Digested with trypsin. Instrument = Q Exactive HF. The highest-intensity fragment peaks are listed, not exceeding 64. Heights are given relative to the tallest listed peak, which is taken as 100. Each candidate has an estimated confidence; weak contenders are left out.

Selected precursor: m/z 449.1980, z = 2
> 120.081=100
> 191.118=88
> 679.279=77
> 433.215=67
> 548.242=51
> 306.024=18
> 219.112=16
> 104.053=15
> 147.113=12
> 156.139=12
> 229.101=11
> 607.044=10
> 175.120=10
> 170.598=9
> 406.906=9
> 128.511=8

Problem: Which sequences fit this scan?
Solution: AFMDGSNR [near certain, 99%]

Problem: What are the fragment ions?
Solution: imm(M) (104.053); imm(F) (120.081); y1+ (175.120); a2+ (191.118); b2+ (219.112); y4+ (433.215); y5+ (548.242); y6+ (679.279)

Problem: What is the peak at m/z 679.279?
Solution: m/z 679.279 corresponds to y6+, i.e. the last 6 residues (MDGSNR), charge 1+.

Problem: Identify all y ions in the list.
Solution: y1, y4, y5 and y6.

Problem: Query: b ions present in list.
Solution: b2.